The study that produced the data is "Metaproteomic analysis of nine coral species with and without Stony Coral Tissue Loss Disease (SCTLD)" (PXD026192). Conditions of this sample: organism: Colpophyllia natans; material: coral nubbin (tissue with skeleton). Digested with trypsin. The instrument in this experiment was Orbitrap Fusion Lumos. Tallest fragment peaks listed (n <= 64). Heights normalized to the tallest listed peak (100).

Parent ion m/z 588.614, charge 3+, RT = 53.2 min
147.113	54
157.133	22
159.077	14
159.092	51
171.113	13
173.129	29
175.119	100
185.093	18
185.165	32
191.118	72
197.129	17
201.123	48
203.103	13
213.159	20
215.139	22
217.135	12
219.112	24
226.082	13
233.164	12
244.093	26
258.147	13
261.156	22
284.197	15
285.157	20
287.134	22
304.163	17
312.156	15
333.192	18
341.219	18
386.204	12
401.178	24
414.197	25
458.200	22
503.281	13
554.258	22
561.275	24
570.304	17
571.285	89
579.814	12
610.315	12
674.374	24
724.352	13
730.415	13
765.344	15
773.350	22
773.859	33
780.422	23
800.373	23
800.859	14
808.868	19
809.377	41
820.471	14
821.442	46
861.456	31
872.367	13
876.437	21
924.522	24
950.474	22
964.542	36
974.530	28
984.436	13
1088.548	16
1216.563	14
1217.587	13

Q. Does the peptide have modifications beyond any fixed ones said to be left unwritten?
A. No, none.

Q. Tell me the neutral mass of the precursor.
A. Take the m/z, subtract 1.00728, multiply what remains by 3, and you get 1762.820 Da.

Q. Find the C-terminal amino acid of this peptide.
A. Residue: lysine (K).

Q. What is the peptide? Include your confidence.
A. FASNQEHEFINNWK, probability 99%

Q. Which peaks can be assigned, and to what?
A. 147.11: y1; 333.19: y2; 561.28: y4; 674.37: y5; 821.44: y6; 950.47: y7; 1216.56: y9; 773.35: y12 2+; 808.87: y13 2+; 219.11: b2; 800.37: y13-NH3 2+; 800.86: b13-NH3 2+; 191.12: a2; 401.18: int ASNQ; 159.09: W immonium

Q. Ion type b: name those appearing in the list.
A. b2.

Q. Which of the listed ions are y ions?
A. y1, y2, y4, y5, y6, y7, y9, y12 and y13.

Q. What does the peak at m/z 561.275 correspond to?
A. Assignment for m/z 561.275: y4, i.e. the last 4 residues (NNWK), charge 1+.

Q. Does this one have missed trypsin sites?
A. No missed sites.